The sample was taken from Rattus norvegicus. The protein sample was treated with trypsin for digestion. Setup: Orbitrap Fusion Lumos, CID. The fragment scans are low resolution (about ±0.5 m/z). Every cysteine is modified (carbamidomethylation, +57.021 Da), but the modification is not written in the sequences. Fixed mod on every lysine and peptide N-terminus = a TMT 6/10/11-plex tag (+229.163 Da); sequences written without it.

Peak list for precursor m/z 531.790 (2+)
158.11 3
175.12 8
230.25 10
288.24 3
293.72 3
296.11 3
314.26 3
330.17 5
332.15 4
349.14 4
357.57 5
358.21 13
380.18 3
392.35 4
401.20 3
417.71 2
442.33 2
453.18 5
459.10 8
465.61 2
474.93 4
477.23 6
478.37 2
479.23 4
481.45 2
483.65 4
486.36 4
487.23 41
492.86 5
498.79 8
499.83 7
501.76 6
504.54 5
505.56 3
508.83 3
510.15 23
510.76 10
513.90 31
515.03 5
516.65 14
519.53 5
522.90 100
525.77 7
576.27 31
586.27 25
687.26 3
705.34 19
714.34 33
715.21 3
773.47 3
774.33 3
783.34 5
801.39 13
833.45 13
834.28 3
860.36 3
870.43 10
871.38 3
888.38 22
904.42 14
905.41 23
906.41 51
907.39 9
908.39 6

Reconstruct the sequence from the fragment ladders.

Since the precursor at m/z 531.790 has charge 2+, its neutral mass is 1061.565 Da.

y-ion ladder, read starting at the C-terminus, from H2O plus a proton (19.018):
y1 175.12: +156.10 = R
y3 349.14: +174.02 = a mass that would fit S + S
y4 477.23: +128.09 = Q
y5 576.27: +99.04 = V
y6 705.34: +129.07 = E
MH+ minus the last y ion: 357.23 = Q with the terminal +229.16

b ladder from the N-terminus, baseline proton = 1.007:
b1 358.21: +357.20 = Q with the terminal +229.16
b2 487.23: +129.02 = E
b3 586.27: +99.04 = V
b4 714.34: +128.07 = Q
b5 801.39: +87.05 = S
b6 888.38: +86.99 = S
The whole peptide (MH+ - H2O) lies 156.18 above the last b ion, matching R

Peptide match QEVQSSR; calc. mass 1061.567 Da.

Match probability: 99%
Peaks accounted for: 158.11 (y1-NH3+); 175.12 (y1+); 230.25 (y4-H2O++); 330.17 (a1+); 332.15 (y3-NH3+); 349.14 (y3+); 358.21 (b1+); 477.23 (y4+); 478.37 (y4+ isotope); 487.23 (b2+); 522.90 (prec-H2O++); 576.27 (y5+); 586.27 (b3+); 687.26 (y6-H2O+); 705.34 (y6+); 714.34 (b4+); 715.21 (b4+ isotope); 783.34 (b5-H2O+); 801.39 (b5+); 870.43 (b6-H2O+); 888.38 (b6+)